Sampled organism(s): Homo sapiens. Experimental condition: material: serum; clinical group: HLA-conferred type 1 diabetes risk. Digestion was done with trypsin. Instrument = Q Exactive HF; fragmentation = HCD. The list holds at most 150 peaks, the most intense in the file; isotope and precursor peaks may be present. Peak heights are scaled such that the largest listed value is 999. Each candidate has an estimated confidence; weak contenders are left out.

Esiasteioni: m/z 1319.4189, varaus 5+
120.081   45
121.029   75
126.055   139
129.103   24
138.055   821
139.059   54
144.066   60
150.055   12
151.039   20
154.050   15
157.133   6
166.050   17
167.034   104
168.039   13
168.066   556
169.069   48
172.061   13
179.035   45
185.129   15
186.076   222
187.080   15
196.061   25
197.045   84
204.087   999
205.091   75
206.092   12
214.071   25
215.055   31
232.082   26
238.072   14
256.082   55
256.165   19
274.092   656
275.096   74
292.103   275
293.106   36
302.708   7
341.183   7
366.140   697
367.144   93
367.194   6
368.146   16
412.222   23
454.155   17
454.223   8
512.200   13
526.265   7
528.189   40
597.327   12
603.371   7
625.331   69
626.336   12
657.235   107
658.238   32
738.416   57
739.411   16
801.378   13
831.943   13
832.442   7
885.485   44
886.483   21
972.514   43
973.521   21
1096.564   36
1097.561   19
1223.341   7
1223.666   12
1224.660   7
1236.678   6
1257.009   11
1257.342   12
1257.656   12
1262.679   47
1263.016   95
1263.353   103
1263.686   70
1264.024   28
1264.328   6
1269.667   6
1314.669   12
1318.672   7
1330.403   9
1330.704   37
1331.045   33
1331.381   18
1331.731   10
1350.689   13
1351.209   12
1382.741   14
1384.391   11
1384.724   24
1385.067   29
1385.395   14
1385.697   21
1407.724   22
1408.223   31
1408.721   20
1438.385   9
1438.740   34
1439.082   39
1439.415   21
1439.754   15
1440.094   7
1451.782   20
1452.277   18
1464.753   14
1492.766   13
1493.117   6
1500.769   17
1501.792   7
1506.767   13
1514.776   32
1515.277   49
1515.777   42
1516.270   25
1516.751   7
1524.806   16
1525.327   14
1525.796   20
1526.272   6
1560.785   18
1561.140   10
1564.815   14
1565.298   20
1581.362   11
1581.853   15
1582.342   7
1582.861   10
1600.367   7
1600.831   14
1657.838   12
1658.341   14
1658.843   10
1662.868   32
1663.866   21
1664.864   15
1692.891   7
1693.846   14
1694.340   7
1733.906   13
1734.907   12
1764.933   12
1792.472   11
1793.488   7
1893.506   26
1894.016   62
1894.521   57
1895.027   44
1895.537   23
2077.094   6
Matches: not identified